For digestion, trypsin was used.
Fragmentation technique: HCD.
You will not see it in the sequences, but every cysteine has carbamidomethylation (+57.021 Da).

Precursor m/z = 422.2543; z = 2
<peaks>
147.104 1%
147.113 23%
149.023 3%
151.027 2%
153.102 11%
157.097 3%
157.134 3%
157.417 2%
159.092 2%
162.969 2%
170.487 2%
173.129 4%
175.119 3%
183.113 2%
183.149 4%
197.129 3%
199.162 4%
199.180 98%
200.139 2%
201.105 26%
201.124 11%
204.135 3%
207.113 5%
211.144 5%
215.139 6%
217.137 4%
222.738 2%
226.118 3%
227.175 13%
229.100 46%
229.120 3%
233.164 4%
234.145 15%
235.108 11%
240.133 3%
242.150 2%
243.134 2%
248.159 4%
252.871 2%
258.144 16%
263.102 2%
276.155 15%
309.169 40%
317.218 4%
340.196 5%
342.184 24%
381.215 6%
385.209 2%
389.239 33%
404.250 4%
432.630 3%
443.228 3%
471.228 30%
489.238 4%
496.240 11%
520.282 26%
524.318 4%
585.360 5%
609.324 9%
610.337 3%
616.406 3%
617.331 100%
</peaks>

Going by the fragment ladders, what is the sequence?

The precursor ion (m/z 422.2543, charge 2+) has a neutral mass of 842.494 Da.

Beginning at water plus a proton (19.018), read the y ions from the C-terminus:
y1 147.113: +128.095 = K
y2 276.155: +129.042 = E
y3 389.239: +113.084 = L/I
y4 520.282: +131.043 = M
y5 617.331: +97.049 = P
Whole peptide (MH+) minus the last y ion: 226.17 = tentatively L/I + L/I

The steps fix [gap 226.17]PMLEK, where a mass stands for residues that they leave open. L = Leu or Ile.

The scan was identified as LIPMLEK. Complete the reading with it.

226.17: LI, 226.168 by calculation
Peptide mass: 842.494 Da (calculated).

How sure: 0.98
Assigned peaks:
147.11 y1
276.16 y2
389.24 y3
520.28 y4
617.33 y5
309.17 y5++
227.18 b2
258.14 y2-H2O
199.18 a2
183.15 int. IP-CO
201.11 int. PM-CO
211.14 int. IP
215.14 int. LE-CO
229.10 int. PM
243.13 int. LE
342.18 int. IPM
471.23 int. PMLE